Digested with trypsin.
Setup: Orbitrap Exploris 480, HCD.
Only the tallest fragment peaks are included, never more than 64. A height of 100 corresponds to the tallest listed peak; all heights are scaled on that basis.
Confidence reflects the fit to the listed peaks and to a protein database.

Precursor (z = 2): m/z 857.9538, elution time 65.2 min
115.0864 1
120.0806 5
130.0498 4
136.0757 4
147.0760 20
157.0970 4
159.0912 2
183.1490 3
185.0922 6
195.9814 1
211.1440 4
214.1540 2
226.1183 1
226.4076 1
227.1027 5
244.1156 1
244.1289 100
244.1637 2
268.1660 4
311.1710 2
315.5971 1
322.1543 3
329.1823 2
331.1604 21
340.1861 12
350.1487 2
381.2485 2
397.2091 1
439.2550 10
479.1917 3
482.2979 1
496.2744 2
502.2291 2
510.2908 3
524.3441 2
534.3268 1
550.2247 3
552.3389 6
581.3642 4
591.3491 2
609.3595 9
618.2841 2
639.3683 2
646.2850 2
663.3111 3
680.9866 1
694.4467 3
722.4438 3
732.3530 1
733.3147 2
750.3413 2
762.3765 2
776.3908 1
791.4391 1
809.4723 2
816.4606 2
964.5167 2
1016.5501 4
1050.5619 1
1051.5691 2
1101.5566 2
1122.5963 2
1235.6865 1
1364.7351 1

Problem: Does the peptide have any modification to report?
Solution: No reportable modification.

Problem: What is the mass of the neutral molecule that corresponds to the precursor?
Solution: 1713.893 Da. Working: subtract the proton mass 1.00728 from the m/z, then multiply by 2.

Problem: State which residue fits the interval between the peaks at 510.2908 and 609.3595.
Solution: The gap is 99.0687, which matches valine (V), residue mass 99.0684.

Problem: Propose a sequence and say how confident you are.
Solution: GLPLEVISNGYQISPQ [confident]

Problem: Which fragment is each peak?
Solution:
147.0760 y1
244.1289 y2
331.1604 y3
268.1660 b3
381.2485 b4
510.2908 b5
609.3595 b6
722.4438 b7
809.4723 b8
130.0498 y1-NH3
226.1183 y2-H2O
227.1027 y2-NH3
591.3491 b6-H2O
482.2979 a5
581.3642 a6
694.4467 a7
157.0970 SP-CO internal
183.1490 LP-CO internal
185.0922 SP internal
211.1440 LP internal
311.1710 QIS-H2O internal
329.1823 QIS internal
340.1861 PLE internal
439.2550 PLEV internal
552.3389 PLEVI internal
639.3683 PLEVIS internal
136.0757 immonium Y

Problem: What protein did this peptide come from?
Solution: Cruciferin CRU4 (CRU4, P33522, Brassica napus), residues 420 to 435 (other genes whose proteins hold it: 3).

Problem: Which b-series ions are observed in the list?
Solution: b3, b4, b5, b6, b7 and b8.

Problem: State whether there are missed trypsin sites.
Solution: Zero.